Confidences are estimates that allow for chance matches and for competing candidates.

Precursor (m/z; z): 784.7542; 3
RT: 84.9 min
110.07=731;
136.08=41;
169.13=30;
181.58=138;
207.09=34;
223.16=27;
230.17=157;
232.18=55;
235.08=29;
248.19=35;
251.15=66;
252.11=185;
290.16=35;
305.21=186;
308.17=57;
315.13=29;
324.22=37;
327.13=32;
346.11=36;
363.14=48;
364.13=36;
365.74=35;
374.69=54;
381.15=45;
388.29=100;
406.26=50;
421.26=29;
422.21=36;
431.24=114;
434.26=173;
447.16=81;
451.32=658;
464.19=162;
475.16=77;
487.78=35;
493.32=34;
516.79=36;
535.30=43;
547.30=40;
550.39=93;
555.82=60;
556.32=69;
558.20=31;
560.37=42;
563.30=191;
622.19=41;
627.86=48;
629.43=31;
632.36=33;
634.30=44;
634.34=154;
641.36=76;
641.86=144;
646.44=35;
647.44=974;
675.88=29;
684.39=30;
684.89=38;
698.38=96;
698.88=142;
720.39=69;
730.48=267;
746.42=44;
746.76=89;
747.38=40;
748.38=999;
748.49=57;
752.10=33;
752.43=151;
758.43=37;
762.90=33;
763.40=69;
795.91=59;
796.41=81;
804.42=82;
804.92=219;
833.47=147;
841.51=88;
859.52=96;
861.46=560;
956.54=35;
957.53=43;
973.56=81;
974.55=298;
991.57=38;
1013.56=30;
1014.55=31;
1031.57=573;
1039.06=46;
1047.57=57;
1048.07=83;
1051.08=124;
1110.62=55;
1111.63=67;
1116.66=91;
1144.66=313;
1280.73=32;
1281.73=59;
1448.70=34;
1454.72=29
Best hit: [+304.2071]-EEANILGLHNET[+79.9663]PVK[+304.2071] (prob. 99%)
Elemental formula: C88[13C]14H169N22[15N]4O34P
Intensity explained: 72%
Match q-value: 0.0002
Protein's organism: Plasmodium falciparum
Assignments: 110.07 immonium H, 223.16 int LH-CO, 251.15 int LH, 252.11 int HN, 305.21 whole tag, 308.17 int GLH, 315.13 int EAN, 324.22 y3(2+), 363.14 int HNE-H2O, 365.74 y4-H3PO4(2+), 381.15 int HNE, 406.26 a1, 421.26 int LGLH, 422.21 int GLHN, 434.26 b1, 451.32 y1, 535.30 a2, 550.39 y2, 555.82 y7-H3PO4(2+), 556.32 y7-H3PO4(2+) 13C, 563.30 b2, 629.43 y3-H2O, 632.36 b9-H2O(2+), 634.34 b3, 641.36 b9(2+), 647.44 y3, 698.38 b10(2+), 698.88 b10(2+) 13C, 720.39 a4, 730.48 y4-H3PO4, 748.38 b4, 752.10 p-H3PO4(3+), 762.90 b11(2+), 804.42 b12-H3PO4(2+), 833.47 a5, 859.52 y5-H3PO4, 861.46 b5, 956.54 b6-H2O, 973.56 y6-H3PO4, 974.55 b6, 1013.56 b7-H2O, 1014.55 b7-NH3, 1031.57 b7, 1110.62 y7-H3PO4, 1111.63 y7-H3PO4 13C, 1116.66 a8, 1144.66 b8, 1280.73 y9-H3PO4, 1281.73 b9

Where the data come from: Source species: Plasmodium falciparum 3D7. Recorded for this sample: strain: 3D7; material: schizonts; treatment: compound 2 for 2 h then washout for 15 min; extract: phosphopeptides (SMOAC TiO2 and Fe-NTA), high pH reversed-phase fraction; tmt mix: PKG-GFP control, pkg T695A and pkg T695E lines (rapamycin treated), 3 biological x 2 technical replicates; fraction: 4. Protease for the digest: trypsin. Tandem mass spectra were obtained on Orbitrap Eclipse by means of HCD fragmentation.